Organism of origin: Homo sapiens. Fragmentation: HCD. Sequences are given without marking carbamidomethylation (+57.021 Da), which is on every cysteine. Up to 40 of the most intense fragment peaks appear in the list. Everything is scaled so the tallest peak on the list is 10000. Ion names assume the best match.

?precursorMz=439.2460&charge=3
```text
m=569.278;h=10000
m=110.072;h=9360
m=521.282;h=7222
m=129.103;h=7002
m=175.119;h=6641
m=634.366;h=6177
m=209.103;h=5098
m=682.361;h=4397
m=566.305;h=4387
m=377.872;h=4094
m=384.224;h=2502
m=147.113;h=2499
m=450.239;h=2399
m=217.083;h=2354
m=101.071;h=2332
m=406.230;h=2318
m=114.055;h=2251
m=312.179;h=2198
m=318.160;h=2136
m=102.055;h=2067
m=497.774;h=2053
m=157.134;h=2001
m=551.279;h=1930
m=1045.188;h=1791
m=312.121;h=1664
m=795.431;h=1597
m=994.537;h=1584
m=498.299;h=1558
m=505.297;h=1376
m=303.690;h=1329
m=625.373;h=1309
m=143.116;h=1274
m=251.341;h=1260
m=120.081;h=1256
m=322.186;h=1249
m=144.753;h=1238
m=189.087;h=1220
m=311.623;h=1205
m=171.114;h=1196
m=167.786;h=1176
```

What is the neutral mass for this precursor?
1314.716 Da [(m/z − 1.00728) × 3].

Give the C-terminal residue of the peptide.
That is arginine (R).

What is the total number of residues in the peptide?
Peptide length = 11 residues.

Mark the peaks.
569.278 y4, 110.072 immonium H, 521.282 b5, 175.119 y1, 634.366 b6, 209.103 internal AH, 682.361 y5, 566.305 y9++, 377.872 y9+++, 101.071 immonium Q, 312.179 y2, 102.055 immonium E, 497.774 y8++, 157.134 a2, 994.537 y8, 322.186 b3

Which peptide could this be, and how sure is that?
IAHAQLLEQHR
ID confidence: 0.99